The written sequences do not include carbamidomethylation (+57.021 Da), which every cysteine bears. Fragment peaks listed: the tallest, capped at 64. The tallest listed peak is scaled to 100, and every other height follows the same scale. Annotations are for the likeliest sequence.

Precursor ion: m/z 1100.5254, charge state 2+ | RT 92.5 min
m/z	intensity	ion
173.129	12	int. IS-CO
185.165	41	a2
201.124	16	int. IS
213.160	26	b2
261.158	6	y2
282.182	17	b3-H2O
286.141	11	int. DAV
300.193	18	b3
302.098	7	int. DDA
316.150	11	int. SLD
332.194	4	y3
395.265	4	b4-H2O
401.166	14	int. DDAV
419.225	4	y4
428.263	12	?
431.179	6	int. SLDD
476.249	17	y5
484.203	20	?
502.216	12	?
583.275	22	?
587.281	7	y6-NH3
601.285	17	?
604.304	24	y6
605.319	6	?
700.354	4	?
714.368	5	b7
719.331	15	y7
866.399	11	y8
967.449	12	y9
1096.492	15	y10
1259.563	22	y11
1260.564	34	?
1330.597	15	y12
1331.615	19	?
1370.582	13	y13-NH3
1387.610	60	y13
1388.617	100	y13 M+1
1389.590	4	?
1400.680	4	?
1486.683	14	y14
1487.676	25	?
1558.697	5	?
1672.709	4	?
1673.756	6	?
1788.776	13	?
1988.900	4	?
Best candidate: VISLDDAVGAYETFDQGSANK, probability 99%
Modifications: none
Chemical formula: C95H146N24O36
Theoretical neutral mass: 2199.0332 Da
Mass error: +1.4 ppm
Explained intensity: 71%
Bond coverage: 15 of 20
Precursor neutral mass: 2199.036 Da

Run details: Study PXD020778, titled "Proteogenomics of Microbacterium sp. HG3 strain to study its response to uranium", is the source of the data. Taxonomy: Microbacterium sp. Sample details: strain: HG3. The proteins underwent trypsin digestion. Acquisition instrument: Q Exactive HF.